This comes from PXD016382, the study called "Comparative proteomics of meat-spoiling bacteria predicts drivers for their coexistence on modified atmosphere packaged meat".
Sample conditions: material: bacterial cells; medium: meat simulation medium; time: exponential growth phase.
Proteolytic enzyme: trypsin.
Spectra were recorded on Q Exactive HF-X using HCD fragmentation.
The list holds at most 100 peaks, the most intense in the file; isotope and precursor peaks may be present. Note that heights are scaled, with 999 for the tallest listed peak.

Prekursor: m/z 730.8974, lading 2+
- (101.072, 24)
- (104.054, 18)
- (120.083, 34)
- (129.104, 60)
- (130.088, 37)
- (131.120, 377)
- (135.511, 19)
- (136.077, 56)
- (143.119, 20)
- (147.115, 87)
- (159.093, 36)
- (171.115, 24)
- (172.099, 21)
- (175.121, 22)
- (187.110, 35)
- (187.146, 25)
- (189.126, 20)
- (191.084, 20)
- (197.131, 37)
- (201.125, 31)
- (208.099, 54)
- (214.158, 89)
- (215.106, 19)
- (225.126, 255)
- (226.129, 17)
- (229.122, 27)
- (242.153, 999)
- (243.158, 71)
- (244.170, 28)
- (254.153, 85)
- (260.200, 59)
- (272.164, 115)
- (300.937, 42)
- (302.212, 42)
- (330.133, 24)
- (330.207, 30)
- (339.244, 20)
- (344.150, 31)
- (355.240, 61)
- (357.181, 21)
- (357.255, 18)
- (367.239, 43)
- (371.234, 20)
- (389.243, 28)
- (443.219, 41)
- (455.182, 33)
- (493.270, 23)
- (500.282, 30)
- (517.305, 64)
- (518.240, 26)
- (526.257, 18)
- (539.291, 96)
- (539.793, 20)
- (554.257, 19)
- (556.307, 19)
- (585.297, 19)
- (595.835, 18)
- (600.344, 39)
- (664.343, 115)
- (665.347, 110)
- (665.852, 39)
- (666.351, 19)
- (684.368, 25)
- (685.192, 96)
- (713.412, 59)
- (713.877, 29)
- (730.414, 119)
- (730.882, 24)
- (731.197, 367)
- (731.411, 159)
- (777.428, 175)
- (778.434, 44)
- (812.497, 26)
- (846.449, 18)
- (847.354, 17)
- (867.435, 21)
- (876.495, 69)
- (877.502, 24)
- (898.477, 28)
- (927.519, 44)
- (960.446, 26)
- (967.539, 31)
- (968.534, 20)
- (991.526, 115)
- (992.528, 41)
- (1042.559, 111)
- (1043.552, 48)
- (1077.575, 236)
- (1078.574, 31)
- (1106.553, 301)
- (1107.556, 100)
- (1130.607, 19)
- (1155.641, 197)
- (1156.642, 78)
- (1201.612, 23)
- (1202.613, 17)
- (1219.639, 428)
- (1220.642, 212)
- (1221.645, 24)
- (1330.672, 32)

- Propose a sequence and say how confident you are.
  LQIDDVLM[Oxidation]QELK
Conf.: 0.99

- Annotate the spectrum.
  y1 +K	147.115
y2 +L	260.200
y3 +E	389.243
y4 +Q	517.305
y5 +M[Oxidation]	664.343
y6 +L	777.428
y7 +V	876.495
y8 +D	991.526
y9 +D	1106.553
y10 +I	1219.639
b2 +LQ	242.153
b3 +I	355.240
b5 +DD	585.297
b6 +V	684.368
y1-H2O	129.104
y1-NH3	130.088
y3-H2O	371.234
y4-NH3	500.282
y5-CH4SO	600.344
y7-CH4SO	812.497
y9-CH4SO	1042.559
y10-CH4SO	1155.641
y11-NH3	1330.672
b2-NH3	225.126
a2	214.158
internal DV-CO	187.110
internal ID-CO	201.125
internal DV	215.106
internal ID	229.122
internal DDV	330.133
internal IDD	344.150
internal QID	357.181
internal IDDV	443.219
Q immonium	101.072
M immonium	104.054
b2-NH3 isotope	226.129
b2 isotope	243.158
y6 isotope	778.434
y7 isotope	877.502
y8 isotope	992.528
y9 isotope	1107.556
y10-CH4SO isotope	1156.642
y10 isotope	1220.642
y10 2nd isotope	1221.645

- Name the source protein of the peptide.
  Signal recognition particle protein (ffh, A0AB35FXU4, Leuconostoc gelidum), residues 196 to 207 (other genes whose proteins hold it: 1).

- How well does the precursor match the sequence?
  theoretical_mz=730.8869; error=+14.4 ppm.

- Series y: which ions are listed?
  y1, y2, y3, y4, y5, y6, y7, y8, y9 and y10.